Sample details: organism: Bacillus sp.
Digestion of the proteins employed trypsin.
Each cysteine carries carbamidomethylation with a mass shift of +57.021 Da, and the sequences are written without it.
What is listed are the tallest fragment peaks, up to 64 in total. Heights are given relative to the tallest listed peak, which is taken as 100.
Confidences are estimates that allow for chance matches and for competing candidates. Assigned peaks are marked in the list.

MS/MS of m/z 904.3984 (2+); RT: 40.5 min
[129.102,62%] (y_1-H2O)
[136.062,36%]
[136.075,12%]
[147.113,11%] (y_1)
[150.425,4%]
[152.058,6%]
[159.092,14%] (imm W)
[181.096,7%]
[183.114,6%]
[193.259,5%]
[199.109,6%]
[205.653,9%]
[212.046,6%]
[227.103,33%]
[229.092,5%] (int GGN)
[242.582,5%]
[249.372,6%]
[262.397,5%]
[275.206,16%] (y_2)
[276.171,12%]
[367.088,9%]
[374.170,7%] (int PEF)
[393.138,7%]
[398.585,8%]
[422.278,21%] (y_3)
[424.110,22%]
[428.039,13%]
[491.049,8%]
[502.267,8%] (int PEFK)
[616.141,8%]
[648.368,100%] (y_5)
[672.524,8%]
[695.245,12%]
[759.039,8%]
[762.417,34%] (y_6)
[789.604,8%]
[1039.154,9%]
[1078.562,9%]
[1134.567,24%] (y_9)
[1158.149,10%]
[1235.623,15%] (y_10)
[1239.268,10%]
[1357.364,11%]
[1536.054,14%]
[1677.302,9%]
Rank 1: DGGNNDTGWENPEFKK
Match confidence: 90%
Modifications: none
Molecular formula: C77H110N22O29
Calculated mass: 1806.7809 Da
Mass error: +0.7 ppm
Bonds covered: 7 of 15
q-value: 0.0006